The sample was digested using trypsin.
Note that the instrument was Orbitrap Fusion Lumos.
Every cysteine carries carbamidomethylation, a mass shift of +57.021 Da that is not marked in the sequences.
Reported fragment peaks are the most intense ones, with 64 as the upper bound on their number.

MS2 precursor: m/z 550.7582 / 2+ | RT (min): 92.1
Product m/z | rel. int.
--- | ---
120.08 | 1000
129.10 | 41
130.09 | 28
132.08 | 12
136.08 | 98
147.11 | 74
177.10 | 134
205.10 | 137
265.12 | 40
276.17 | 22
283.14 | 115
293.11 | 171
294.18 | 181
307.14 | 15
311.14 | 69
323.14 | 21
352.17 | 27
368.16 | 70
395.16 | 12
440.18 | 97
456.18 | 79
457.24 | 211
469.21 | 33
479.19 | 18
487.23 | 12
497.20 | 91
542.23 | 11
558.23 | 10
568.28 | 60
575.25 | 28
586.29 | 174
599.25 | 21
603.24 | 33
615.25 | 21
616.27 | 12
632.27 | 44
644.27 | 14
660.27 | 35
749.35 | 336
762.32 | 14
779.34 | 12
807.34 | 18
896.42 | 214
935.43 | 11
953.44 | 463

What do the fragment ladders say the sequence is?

For precursor m/z 550.7582 and charge 2+: neutral mass 1099.502 Da.

y ions in order from the C-terminus, measured from water plus a proton (19.018):
y1 147.11: +128.09 = K
y2 294.18: +147.07 = F
y3 457.24: +163.06 = Y
y4 586.29: +129.05 = E
y5 749.35: +163.06 = Y
y6 896.42: +147.07 = F
y7 953.44: +57.02 = G
Going from the last y ion to the whole peptide (MH+): 147.07 = F

b series read N-terminus first; origin at a proton (1.007):
b2 205.10: +204.09 = a gap that may be F + G (this step gives no order)
b3 352.17: +147.07 = F
b5 644.27: +292.10 = a gap that may be E + Y (this step gives no order)
b6 807.34: +163.07 = Y
From the last b ion to the whole peptide (MH+, less water): 275.16 = a gap that may be F + K (this step gives no order)

The peptide assignment is FGFYEYFK, for which the calculated mass is 1099.501 Da.

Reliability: 99%
Peak annotations:
ion	m/z
y1+	147.11
y2+	294.18
y3+	457.24
y4+	586.29
y5+	749.35
y6+	896.42
y7+	953.44
b2+	205.10
b3+	352.17
b5+	644.27
b6+	807.34
y1-H2O+	129.10
y1-NH3+	130.09
y2-H2O+	276.17
y4-H2O+	568.28
y7-H2O+	935.43
a2+	177.10
a6+	779.34
internal-YE-CO	265.12
internal-FY-CO	283.14
internal-YE	293.11
internal-FY	311.14
internal-GFY	368.16
internal-FYE	440.18
internal-YEY	456.18
internal-GFYE	497.20
internal-FYEY	603.24
Imm-F	120.08
Imm-Y	136.08